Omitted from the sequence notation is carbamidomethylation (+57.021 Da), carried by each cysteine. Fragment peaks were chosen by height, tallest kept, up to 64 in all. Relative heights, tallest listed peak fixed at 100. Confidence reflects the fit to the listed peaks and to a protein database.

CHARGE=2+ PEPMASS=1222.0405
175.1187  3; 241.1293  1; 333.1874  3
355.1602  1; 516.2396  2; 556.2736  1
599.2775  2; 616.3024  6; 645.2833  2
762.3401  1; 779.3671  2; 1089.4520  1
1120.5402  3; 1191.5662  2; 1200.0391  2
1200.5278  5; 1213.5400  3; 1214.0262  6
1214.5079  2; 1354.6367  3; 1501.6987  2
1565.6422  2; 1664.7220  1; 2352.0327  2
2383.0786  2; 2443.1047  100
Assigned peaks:
y(1) +R	175.1187
y(3) +AS	333.1874
y(6) +PGE	616.3024
y(7) +Y	779.3671
y(11)	1120.5402
y(12) +A	1191.5662
y(13) +Y	1354.6367
y(14) +F	1501.6987
b(4)	516.2396
b(5) +E	645.2833
b(8) +CHF	1089.4520
b(13)	1565.6422
b(14) +V	1664.7220
y(6)-17	599.2775
y(7)-17	762.3401
b(2)-17	241.1293
PGEA internal	355.1602
Possible sequences: {"TREEECHFYAGGQVYPGEASR": "near certain"}
Modifications: only the fixed ones; Formula: C104H151N31O36S; Error: +0.2 ppm; Bonds covered: 11 of 20; Precursor neutral mass: 2442.066 Da; Residues the ladder does not order: T1-E4, C6-H7, G11-Q13, P16-E18, A19-S20

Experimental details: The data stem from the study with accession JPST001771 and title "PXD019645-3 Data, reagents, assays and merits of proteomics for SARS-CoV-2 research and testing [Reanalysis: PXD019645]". The study provides deep proteomes of cell line models used in SARS-CoV-2 research (Calu-3, Caco-2, ACE2-transfected A549, Vero E6) and follows proteome changes upon SARS-CoV-2 infection of Vero E6 cells. It also builds spectral libraries for DIA and PRM assays of viral proteins. Conditions of this sample: material: cells. The proteins were cleaved with trypsin. Tandem mass spectra were obtained on Orbitrap Fusion Lumos.